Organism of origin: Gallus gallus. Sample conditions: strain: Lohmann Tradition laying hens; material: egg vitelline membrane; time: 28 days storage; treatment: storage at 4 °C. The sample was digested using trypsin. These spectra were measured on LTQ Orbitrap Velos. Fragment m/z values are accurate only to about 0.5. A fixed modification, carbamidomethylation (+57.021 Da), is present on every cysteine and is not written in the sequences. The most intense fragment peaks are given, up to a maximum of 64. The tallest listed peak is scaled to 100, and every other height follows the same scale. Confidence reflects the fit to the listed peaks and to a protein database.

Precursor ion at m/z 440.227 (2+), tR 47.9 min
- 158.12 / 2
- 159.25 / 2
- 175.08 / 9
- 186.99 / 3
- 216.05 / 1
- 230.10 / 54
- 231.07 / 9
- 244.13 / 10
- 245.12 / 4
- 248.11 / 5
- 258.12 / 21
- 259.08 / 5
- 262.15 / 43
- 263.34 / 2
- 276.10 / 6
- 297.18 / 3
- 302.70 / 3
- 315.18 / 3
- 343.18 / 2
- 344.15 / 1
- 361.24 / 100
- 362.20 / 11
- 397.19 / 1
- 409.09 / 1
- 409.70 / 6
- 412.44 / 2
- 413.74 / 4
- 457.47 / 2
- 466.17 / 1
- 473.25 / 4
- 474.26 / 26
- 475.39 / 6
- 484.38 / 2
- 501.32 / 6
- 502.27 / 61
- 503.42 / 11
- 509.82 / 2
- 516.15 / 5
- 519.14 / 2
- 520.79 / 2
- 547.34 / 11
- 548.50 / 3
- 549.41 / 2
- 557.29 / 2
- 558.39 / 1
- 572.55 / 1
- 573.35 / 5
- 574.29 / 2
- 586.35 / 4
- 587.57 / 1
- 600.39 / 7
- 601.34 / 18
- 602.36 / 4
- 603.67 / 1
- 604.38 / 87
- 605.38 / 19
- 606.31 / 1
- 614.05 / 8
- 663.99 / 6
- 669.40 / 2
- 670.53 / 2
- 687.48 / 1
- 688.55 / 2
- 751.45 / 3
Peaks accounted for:
y(1)	175.08
y(2)	262.15
y(3)	361.24
y(4)	547.34
y(5)	604.38
y(5)(2+)	302.70
y(6)	751.45
b(2)	276.10
y(1)-NH3	158.12
y(2)-H2O	244.13
y(5)-H2O	586.35
b(2)-H2O	258.12
b(3)-H2O	315.18
b(4)-H2O	501.32
b(5)-H2O	600.39
b(5)-NH3	601.34
a(2)	248.11
y(3) iso1	362.20
y(4) iso1	548.50
b(5)-NH3 iso1	602.36
y(5) iso1	605.38
Assignment: QFGWVSR - high
Mods: none
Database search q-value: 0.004
Species: Gallus gallus
Neutral mass: 878.439 Da
Order taken from the database: none